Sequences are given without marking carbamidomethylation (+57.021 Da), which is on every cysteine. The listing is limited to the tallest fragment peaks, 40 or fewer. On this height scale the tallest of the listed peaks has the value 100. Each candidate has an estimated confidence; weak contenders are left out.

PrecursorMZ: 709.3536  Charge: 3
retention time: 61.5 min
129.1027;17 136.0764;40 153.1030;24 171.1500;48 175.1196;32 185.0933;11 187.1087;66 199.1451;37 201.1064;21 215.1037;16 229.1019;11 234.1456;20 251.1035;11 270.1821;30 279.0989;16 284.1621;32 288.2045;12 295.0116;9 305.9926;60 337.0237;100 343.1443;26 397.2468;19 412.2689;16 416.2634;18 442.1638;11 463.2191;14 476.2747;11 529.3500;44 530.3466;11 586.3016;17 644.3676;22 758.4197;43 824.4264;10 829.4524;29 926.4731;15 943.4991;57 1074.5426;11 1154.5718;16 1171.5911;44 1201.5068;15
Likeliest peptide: VVALYDYMPMNANDLQLR
Confidence: 99%
Other possibilities: none in contention
Molecular formula: C94H148N24O28S2
Precursor mass error: +2.5 ppm
Matched intensity: 58%
Backbone bonds with an ion: 12 of 17
Precursor neutral mass: 2125.039 Da
Order not shown by the fragments: L4-Y7, N13-D14
Fragment matches:
  943.4991 y(8)
  171.1500 a(2)
  529.3500 y(4)
  1171.5911 y(10)
  758.4197 y(6)
  136.0764 immonium Y
  199.1451 b(2)
  175.1196 y(1)
  270.1821 b(3)
  829.4524 y(7)
  343.1443 int PMN
  201.1064 int MP-CO
  416.2634 y(3)
  586.3016 y(10)++
  279.0989 int YD
  1154.5718 y(10)-NH3
  926.4731 y(8)-NH3
  463.2191 int ALYD
  288.2045 y(2)
  229.1019 int MP
  1074.5426 y(9)
  251.1035 int YD-CO
  442.1638 int YDY
  824.4264 b(7)

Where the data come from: organism=Homo sapiens. The enzyme used for digestion was trypsin. Fragmented by HCD.